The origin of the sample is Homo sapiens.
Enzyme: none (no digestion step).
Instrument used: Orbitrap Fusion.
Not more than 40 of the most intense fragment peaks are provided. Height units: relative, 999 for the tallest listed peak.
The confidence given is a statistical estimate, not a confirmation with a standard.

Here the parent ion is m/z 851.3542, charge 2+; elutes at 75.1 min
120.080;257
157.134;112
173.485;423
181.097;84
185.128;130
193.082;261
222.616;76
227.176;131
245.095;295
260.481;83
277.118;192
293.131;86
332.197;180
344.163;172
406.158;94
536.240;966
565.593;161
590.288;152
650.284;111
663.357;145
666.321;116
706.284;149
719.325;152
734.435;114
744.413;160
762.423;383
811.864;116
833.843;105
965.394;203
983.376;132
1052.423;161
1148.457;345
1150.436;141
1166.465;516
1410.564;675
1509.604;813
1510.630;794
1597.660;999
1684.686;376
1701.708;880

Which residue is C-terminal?
Serine [S].

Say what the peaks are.
imm(F) = 120.080, a_2 = 157.134, b_2 = 185.128, y_2 = 193.082, PM[Oxidation] internal = 245.095, FE internal = 277.118, b_3 = 332.197, PM[Oxidation]V internal = 344.163, FEE internal = 406.158, y_5 = 536.240, b_5 = 590.288, y_6 = 650.284, b_6 = 719.325, b_8 = 965.394, y_9 = 983.376, b_9 = 1052.423, b_10-H2O = 1148.457, b_10 = 1166.465, b_12 = 1410.564, b_13 = 1509.604, prec = 1701.708

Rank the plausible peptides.
ALFEEEMDSNPM[Oxidation]VSS
P(correct): 0.99

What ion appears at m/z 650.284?
m/z 650.284: y_6, the last 6 residues (NPMVSS), charge 1+.

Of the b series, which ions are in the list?
b2, b3, b5, b6, b8, b9, b10, b12 and b13.

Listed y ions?
y2, y5, y6 and y9.